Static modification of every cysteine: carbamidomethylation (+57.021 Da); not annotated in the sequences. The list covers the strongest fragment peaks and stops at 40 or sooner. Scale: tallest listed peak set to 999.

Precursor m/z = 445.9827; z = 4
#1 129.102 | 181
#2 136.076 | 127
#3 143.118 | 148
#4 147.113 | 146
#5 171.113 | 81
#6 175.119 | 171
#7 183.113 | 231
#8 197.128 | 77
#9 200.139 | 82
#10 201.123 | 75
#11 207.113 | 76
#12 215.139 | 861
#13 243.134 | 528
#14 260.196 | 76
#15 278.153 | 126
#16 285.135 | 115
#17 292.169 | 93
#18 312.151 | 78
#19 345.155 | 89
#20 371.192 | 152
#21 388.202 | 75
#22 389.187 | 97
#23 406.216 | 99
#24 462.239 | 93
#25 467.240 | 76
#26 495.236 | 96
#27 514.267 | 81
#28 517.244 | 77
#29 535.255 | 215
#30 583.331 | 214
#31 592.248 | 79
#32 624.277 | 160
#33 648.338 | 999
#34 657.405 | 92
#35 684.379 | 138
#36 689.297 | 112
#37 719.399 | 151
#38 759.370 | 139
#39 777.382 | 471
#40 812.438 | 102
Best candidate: QVFHELSQQTHGITR
Probability: 0.90
Molecular formula: C77H121N25O24
Error: +0.0 ppm
Backbone bonds with an ion: 5 of 14
Protein: Mucin-16 (MUC16, Q8WXI7)
Location: 14011-14025
Residues whose order the peaks leave open: Q1-L6, S7-Q8, H11-T14
Peak assignments: 175.119 is y1+; 200.139 is a2+; 292.169 is y5++; 312.151 is b5-H2O++; 462.239 is y8-NH3++; 495.236 is b4-NH3+; 514.267 is y9++; 583.331 is y5+; 624.277 is b5-NH3+; 684.379 is y6+; 812.438 is y7+

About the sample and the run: The sample analysed here came from Homo sapiens. Sample details: material: high-grade serous ovarian tumour tissue; clinical group: high-grade serous ovarian cancer. Digestion was done with trypsin. Fragmentation method: HCD.